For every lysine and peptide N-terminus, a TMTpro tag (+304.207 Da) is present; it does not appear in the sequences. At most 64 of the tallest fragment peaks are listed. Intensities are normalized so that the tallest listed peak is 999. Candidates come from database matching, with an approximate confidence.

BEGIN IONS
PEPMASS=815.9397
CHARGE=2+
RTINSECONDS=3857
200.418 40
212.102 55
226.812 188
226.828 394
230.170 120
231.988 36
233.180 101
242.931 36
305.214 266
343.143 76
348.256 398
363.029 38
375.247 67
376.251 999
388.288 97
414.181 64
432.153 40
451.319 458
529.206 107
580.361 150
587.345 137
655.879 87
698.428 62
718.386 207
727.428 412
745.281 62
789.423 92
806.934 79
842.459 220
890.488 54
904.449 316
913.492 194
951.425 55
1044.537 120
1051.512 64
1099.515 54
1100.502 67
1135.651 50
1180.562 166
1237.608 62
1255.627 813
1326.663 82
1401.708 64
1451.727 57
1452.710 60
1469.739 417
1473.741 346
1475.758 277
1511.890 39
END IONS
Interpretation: APNMADFEK 99%
Modifications: only the fixed ones
Calculated monoisotopic mass: 1629.8682 Da
From protein: Penicillin G acylase (Bd2313, Q6MKS0)
Taxon: Bdellovibrio bacteriovorus
Observed mass: 1629.865 Da
Order not shown by the fragments: P2-N3
Ion assignments: 212.102: int PN, 305.214: tag ion, 343.143: int PNM, 348.256: a1, 376.251: b1, 414.181: int PNMA, 432.153: int NMAD, 451.319: y1, 529.206: int PNMAD, 580.361: y2, 587.345: b3, 718.386: b4, 727.428: y3, 789.423: b5, 806.934: parent-H2O++, 842.459: y4, 904.449: b6, 913.492: y5, 1044.537: y6, 1051.512: b7, 1180.562: b8, 1237.608: y8-H2O, 1255.627: y8

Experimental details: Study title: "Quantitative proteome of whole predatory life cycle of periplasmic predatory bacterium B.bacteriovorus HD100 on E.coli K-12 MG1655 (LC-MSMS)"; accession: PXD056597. Sample from Bdellovibrio bacteriovorus HD100. Recorded for this sample: strain: HD100 and K-12 MG1655; material: cell pellet; genotype: wild type; medium: Ca/HEPES buffer. Digestion: trypsin. The mass spectrometer used for acquisition was Orbitrap Fusion Lumos.